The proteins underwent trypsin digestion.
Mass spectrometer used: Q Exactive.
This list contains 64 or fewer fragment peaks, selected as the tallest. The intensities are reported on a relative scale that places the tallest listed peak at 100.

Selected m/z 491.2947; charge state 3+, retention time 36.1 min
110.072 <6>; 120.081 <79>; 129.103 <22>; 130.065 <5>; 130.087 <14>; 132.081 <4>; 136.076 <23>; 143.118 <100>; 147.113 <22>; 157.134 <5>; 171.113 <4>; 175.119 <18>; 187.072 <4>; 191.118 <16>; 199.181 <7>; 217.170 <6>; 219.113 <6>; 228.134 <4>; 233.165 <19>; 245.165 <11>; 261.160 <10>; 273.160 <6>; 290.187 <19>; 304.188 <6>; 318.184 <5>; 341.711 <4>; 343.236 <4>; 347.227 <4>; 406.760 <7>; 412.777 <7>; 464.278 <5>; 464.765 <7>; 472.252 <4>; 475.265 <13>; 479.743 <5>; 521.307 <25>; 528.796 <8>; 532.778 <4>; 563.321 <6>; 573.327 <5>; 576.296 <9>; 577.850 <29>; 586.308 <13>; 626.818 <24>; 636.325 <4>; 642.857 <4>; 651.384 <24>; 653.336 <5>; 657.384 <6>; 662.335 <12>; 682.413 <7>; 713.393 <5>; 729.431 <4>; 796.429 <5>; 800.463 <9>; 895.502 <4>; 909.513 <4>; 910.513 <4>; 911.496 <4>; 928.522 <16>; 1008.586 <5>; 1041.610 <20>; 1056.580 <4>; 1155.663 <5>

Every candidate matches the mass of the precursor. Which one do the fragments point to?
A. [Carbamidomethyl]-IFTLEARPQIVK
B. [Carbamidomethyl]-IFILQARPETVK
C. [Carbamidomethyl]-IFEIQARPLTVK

B, i.e. [Carbamidomethyl]-IFILQARPETVK.

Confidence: strong
Assignments: a_1 at 143.12, Imm-F at 120.08, y_10 2+ at 577.85, y_9 2+ at 521.31, y_11 2+ at 651.38, y_1-H2O at 129.10, y_1 at 147.11, y_9 at 1041.61, internal FI-CO at 233.17, a_2 at 290.19, y_8 at 928.52, y_1-NH3 at 130.09, internal FI at 261.16, y_7 at 800.46, y_8 2+ at 464.77, b_9 2+ at 563.32, b_2 at 318.18, y_5 at 573.33, y_8-H2O at 910.51, y_3 at 347.23, y_8-NH3 at 911.50, b_1 at 171.11, y_6 at 729.43